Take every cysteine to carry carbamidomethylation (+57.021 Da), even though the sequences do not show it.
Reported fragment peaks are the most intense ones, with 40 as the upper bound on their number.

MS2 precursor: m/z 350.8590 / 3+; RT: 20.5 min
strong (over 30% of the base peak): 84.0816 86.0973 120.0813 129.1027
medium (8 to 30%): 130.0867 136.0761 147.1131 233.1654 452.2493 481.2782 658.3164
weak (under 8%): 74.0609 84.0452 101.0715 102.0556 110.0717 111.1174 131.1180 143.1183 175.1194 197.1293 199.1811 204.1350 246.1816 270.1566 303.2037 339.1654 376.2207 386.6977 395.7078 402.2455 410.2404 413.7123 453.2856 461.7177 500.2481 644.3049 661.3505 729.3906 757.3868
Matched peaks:
mz,ion
120.0813,imm F
86.0973,imm L/I
129.1027,y1-H2O
84.0816,imm K-NH3
147.1131,y1
130.0867,y1-NH3
452.2493,y8(2+)
233.1654,a2
386.6977,y7-H2O(2+)
246.1816,y2
395.7078,y7(2+)
500.2481,internal LRDD
74.0609,y1(2+)
Hits:
  FLRDDSAVK (fairly high)
Modified residues: none
Elemental formula: C46H75N13O15
Monoisotopic mass: 1049.5506 Da
Error: +4.4 ppm
Share of listed intensity explained: 71%
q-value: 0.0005
Measured neutral mass: 1049.555 Da
Order not shown by the fragments: R3-A7

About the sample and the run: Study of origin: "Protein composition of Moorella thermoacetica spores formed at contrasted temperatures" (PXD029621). In terms of species, the sample is from Moorella thermoacetica ATCC 39073. The sample: strain: ATCC 39073; material: spores; treatment: sporulation at 55 °C; medium: meat liver agar; extract: total spore protein extract. Proteolytic enzyme: trypsin. MS2 spectra: HCD, acquired on Exactive Plus.